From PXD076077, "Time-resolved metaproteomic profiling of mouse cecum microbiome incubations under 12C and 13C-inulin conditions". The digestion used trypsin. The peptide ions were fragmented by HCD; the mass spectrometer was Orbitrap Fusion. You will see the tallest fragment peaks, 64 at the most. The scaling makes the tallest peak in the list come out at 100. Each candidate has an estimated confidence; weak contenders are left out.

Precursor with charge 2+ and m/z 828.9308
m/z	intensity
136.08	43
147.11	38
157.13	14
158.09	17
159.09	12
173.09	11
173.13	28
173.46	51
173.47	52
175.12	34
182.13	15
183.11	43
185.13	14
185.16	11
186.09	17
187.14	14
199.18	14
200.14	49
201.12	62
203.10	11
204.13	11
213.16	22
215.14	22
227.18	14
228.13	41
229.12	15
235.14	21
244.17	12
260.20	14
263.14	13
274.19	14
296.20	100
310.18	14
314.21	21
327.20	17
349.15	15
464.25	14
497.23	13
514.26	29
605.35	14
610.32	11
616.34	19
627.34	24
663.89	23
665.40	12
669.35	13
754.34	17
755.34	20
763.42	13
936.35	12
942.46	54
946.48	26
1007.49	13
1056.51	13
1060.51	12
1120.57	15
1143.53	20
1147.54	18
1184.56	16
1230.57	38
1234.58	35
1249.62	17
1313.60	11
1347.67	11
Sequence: VTIISSNPNDQNNIK
Match probability: 0.99
PTMs: none
Molecular formula: C69H117N21O26
Monoisotopic mass: 1655.8479 Da
Mass error: -0.5 ppm
Share of listed intensity explained: 31%
Bond coverage: 9 of 14
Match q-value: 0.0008
Order not shown by the fragments: V1-T2, P8-D10, Q11-N13
Fragment ions: 147.11: y1; 260.20: y2; 616.34: y5; 942.46: y8; 1056.51: y9; 1143.53: y10; 1230.57: y11; 201.12: b2; 314.21: b3; 183.11: b2-18; 296.20: b3-18; 173.13: a2